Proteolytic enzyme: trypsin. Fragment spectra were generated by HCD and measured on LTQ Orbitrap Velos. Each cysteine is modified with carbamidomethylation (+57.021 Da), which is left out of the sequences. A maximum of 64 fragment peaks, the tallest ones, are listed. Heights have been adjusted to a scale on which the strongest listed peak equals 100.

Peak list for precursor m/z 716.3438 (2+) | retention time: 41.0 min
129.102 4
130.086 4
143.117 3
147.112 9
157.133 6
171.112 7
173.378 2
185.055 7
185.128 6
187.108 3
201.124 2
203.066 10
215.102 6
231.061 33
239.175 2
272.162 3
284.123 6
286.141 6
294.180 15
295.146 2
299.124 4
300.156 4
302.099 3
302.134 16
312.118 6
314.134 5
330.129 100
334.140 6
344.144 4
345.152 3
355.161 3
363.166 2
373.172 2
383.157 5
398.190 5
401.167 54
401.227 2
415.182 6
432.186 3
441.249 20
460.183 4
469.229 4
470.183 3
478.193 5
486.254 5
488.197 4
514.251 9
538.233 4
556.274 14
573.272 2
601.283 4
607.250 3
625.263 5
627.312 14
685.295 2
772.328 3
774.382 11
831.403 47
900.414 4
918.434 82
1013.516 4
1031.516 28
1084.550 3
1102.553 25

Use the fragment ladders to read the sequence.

In neutral form, the 2+ precursor at m/z 716.3438 has a mass of 1430.673 Da.

Beginning at water plus a proton (19.018), read the y ions from the C-terminus:
y1 147.112: +128.094 = K
y2 294.180: +147.068 = F
y3 441.249: +147.069 = F
y4 556.274: +115.025 = D
y5 627.312: +71.038 = A
y6 774.382: +147.070 = F
y7 831.403: +57.021 = G
y8 918.434: +87.031 = S
y9 1031.516: +113.082 = L/I
y10 1102.553: +71.037 = A
Going from the last y ion to the whole peptide (MH+): 329.13 = unidentified residues

b ladder (N-terminus first), start = proton (1.007):
b2 231.061: +230.054 = a gap consistent with D + D
b3 330.129: +99.068 = V
b4 401.167: +71.038 = A
b5 514.251: +113.084 = L/I
b6 601.283: +87.032 = S

Partial sequence: [230.054 Da]VALSGFADFFK. Leu and Ile weigh the same, so both are written L.

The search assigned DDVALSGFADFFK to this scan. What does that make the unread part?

Gap 230.054 -> DD (230.054)
Total: 1430.672 Da calculated, 1430.673 Da from the precursor.

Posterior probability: 0.99
Explained peaks: 147.112 is y1 +K, 294.180 is y2 +F, 441.249 is y3 +F, 556.274 is y4 +D, 627.312 is y5 +A, 774.382 is y6 +F, 831.403 is y7 +G, 918.434 is y8 +S, 1031.516 is y9 +L, 1102.553 is y10 +A, 231.061 is b2 +DD, 330.129 is b3 +V, 401.167 is b4 +A, 514.251 is b5 +L, 601.283 is b6 +S, 129.102 is y1-H2O, 130.086 is y1-NH3, 1013.516 is y9-H2O, 1084.550 is y10-H2O, 312.118 is b3-H2O, 383.157 is b4-H2O, 203.066 is a2, 302.134 is a3, 373.172 is a4, 486.254 is a5, 143.117 is internal VA-CO, 157.133 is internal AL-CO, 171.112 is internal VA, 185.128 is internal AL, 187.108 is internal DV-CO, 201.124 is internal LS, 215.102 is internal DV, 272.162 is internal ALS, 286.141 is internal DVA, 295.146 is internal FF, 334.140 is internal FAD, 363.166 is internal SGFA